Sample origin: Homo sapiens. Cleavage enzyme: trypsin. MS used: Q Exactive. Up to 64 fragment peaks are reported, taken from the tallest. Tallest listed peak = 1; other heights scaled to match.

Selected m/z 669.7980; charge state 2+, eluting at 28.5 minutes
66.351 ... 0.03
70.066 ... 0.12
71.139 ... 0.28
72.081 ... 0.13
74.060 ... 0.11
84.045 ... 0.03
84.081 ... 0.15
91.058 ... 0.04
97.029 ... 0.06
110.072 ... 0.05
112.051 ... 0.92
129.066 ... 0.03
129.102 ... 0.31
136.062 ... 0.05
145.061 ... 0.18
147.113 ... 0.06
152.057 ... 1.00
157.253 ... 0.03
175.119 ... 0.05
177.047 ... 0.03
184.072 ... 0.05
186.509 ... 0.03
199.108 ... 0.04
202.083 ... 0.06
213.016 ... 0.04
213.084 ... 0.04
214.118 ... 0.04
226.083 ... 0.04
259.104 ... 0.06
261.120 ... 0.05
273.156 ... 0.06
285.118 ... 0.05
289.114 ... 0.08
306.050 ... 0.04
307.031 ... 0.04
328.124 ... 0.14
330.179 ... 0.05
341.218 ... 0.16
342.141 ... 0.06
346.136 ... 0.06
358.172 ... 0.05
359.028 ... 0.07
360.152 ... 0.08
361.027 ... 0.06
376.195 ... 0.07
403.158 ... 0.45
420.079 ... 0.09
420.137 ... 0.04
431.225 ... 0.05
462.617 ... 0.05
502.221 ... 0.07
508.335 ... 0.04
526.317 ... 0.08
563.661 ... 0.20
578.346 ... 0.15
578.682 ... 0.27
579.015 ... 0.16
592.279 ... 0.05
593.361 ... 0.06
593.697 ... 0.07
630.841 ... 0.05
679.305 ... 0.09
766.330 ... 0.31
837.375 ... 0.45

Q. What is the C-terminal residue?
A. R = arginine.

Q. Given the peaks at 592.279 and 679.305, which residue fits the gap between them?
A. The observed gap, 87.026, agrees with the residue mass of serine (S), 87.032.

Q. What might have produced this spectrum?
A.
1. [+43.0058]-TGSGGVASSSESNR 0.90

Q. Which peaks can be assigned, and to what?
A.
72.081 V immonium
74.060 T immonium
84.045 E-H2O immonium
145.061 b1+
175.119 y1+
184.072 b2-H2O+
202.083 b2+
214.118 GGV internal
259.104 GSGG internal
261.120 a3+
289.114 b3+
328.124 b4-H2O+
346.136 b4+
376.195 y3+
403.158 b5+
502.221 b6+
592.279 y5+
679.305 y6+
766.330 y7+
837.375 y8+